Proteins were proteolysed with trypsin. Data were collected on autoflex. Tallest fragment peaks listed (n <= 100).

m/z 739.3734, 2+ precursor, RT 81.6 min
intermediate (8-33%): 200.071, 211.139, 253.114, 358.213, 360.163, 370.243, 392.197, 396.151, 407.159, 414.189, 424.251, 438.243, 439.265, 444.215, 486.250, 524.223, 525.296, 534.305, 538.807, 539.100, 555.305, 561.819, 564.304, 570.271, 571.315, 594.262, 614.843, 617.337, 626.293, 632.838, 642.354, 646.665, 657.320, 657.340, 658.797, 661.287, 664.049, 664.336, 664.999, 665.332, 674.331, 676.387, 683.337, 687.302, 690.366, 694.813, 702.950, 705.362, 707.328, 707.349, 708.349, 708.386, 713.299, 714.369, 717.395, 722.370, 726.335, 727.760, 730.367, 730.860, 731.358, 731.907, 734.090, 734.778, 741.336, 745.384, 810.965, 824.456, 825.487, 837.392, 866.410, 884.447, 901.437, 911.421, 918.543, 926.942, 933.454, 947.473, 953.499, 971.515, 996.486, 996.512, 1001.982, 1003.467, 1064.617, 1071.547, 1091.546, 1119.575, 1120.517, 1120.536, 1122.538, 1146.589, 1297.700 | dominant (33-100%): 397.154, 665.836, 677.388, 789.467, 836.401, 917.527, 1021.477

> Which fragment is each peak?
mz,ion
665.84,y(12)^2
1021.48,y(9)
836.40,y(7)
594.26,y(5)
731.36,parent-17^2 M+1
360.16,y(3)
571.32,b(5)
358.21,b(3)
953.50,b(9)-18
730.37,parent-18^2
730.86,parent-17^2
971.52,b(9)
1120.54,y(10)
642.35,b(6)
657.34,y(12)-17^2
707.35,y(6)
424.25,int PIVN
1003.47,y(9)-18
439.27,b(4)-18

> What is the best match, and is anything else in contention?
FPIVNAELSFFGH (secure, 99%)

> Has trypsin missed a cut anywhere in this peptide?
None were missed.